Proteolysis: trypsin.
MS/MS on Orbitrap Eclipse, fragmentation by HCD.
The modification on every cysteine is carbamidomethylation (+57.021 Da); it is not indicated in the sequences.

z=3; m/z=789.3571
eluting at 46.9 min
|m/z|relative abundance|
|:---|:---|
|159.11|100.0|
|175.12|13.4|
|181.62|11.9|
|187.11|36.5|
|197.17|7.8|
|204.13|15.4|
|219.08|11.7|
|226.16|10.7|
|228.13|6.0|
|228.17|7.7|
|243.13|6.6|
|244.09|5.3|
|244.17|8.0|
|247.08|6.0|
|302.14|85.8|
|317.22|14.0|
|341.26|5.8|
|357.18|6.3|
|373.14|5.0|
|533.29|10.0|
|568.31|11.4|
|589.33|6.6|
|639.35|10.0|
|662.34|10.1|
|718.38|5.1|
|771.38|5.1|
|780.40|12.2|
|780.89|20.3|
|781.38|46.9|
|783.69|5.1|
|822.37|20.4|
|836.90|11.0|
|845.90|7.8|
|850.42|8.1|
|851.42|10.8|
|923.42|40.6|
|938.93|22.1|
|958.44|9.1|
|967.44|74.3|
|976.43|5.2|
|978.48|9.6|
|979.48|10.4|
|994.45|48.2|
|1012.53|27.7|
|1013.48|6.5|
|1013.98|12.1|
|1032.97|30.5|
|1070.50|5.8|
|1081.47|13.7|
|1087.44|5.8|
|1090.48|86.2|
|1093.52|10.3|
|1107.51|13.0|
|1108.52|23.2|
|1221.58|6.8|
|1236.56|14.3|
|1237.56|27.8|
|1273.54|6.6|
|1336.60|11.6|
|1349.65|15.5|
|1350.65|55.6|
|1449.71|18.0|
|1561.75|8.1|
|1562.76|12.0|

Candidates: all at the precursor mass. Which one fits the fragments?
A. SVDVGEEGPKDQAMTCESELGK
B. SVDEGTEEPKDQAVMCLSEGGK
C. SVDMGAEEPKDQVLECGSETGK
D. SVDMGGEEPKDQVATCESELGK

D fits best. Matched b and y ions stand at 11 for A, 5 for B, 8 for C and 21 for D.

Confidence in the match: 99%
Marked peaks: y3++ at 159.11 | b2 at 187.11 | y2 at 204.13 | int. DM-CO at 219.08 | int. PK at 226.16 | int. QV at 228.13 | int. EL at 243.13 | int. DQ at 244.09 | int. DM at 247.08 | b3 at 302.14 | y3 at 317.22 | int. GGEE at 373.14 | y5 at 533.29 | int. PKDQV at 568.31 | int. PKDQVA at 639.35 | y6 at 662.34 | y14++ at 781.38 | p-NH3+++ at 783.69 | y7 at 822.37 | y15-H2O++ at 836.90 | y15++ at 845.90 | y8 at 923.42 | y17++ at 938.93 | y18-H2O++ at 958.44 | y18++ at 967.44 | y9 at 994.45 | y19++ at 1032.97 | y20-H2O++ at 1081.47 | y20++ at 1090.48 | y10 at 1093.52 | y11 at 1221.58 | b12 at 1273.54 | y12 at 1336.60 | y14 at 1561.75 | y14 isotope at 1562.76